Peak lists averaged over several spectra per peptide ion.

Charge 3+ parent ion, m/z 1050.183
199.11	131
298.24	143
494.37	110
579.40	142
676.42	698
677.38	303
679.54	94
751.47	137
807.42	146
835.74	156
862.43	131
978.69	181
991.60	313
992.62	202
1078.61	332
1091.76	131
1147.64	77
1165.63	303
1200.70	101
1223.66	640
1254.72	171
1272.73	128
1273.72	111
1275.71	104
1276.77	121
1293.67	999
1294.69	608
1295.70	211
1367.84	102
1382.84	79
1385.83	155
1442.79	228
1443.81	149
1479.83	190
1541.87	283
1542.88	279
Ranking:
* WTYQIGLHGESLGVQSVAGSSSVEWGSAAGK	high
Mods: none
Molecular formula: C139H210N38O46
Calculated monoisotopic mass: 3147.5261 Da
Matched intensity: 74%
Order taken from the database: W1-Q4, I5-G6, H8-S11, S16-V17, A18-G19, S22-E24, W25-K31
Assigned peaks: 676.42 = y7; 991.60 = y10; 1078.61 = y11; 1165.63 = y12; 1293.67 = y14; 1479.83 = y16; 1200.70 = y25 2+; 579.40 = b4; 862.43 = b7; 1272.73 = b11; 1385.83 = b12; 1442.79 = b13; 1541.87 = b14; 835.74 = b15 2+; 1147.64 = y12-H2O; 1275.71 = y14-H2O; 1254.72 = b11-H2O; 1367.84 = b12-H2O; 1276.77 = y27-H2O 2+ or y14-NH3; 677.38 = y7 iso1; 1273.72 = b11 iso1; 1294.69 = y14 iso1; 1443.81 = b13 iso1; 1542.88 = b14 iso1

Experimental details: Origin (species): Zea mays. MS/MS fragmentation: HCD. MS2 resolution: low (0.5 m/z tolerance).